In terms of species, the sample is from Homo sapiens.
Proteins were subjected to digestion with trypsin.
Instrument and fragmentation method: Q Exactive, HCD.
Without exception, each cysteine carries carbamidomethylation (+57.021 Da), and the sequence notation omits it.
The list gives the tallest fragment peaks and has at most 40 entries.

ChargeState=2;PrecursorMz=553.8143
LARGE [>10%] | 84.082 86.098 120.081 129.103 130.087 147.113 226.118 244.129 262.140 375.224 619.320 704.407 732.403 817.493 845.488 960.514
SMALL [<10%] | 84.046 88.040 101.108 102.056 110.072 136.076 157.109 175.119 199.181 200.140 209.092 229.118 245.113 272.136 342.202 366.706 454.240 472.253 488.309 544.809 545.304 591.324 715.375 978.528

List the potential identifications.
RDLSFLLDK, 0.99

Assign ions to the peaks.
{"y1+": 147.11, "y2+": 262.14, "y3+": 375.22, "y4+": 488.31, "b2+": 272.14, "b4+": 472.25, "b5+": 619.32, "b6+": 732.40, "b6++": 366.71, "b7+": 845.49, "b8+": 960.51, "y1-H2O+": 129.10, "y1-NH3+": 130.09, "y2-H2O+": 244.13, "y2-NH3+": 245.11, "b4-H2O+": 454.24, "b6-NH3+": 715.38, "a5+": 591.32, "a6+": 704.41, "a7+": 817.49, "prec-H2O++": 544.81, "prec-NH3++": 545.30, "DL internal": 229.12, "LLD internal": 342.20, "immonium K-NH3": 84.08, "immonium L/I": 86.10, "immonium D": 88.04, "immonium K": 101.11, "immonium F": 120.08}